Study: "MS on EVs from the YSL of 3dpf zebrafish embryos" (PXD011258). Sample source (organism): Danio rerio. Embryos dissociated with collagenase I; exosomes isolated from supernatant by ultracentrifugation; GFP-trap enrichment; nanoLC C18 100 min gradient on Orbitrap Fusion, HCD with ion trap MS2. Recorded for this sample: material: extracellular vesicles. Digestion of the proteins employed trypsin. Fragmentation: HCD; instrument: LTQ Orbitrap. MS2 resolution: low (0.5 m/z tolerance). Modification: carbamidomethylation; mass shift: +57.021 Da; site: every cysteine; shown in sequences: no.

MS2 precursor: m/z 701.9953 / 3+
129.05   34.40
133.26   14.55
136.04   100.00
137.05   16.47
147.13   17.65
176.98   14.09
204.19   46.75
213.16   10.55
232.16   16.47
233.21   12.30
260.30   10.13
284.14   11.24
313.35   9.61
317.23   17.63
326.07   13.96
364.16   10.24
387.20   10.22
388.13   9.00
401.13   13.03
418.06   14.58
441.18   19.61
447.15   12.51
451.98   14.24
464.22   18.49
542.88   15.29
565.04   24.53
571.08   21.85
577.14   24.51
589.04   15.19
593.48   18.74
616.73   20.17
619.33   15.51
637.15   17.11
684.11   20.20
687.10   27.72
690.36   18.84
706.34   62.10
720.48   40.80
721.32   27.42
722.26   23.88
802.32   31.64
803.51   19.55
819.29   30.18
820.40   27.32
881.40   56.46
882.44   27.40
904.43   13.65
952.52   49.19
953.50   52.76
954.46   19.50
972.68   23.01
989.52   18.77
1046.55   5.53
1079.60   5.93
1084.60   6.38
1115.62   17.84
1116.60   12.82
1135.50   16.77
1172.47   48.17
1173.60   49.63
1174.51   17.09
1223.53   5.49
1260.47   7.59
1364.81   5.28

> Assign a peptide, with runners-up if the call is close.
VM(ox)TDNELLGYACEQFLGK, confident, 99%

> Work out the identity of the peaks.
136.04 immonium Y; 706.34 b6+; 881.40 y7+; 952.52 y8+; 1172.47 y10+; 204.19 y2+; 129.05 y1-H2O+; 802.32 b7-NH3+; 819.29 b7+; 721.32 y6+; 882.44 y7+ isotope; 577.14 b5+; 441.18 y7++; 803.51 b7-NH3+ isotope; 989.52 b9+; 464.22 y4+; 1115.62 y9+; 147.13 y1+; 317.23 y3+; 1135.50 b10-NH3+; 904.43 a8+; 1116.60 y9+ isotope; 1223.53 b11+

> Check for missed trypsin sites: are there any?
No missed sites.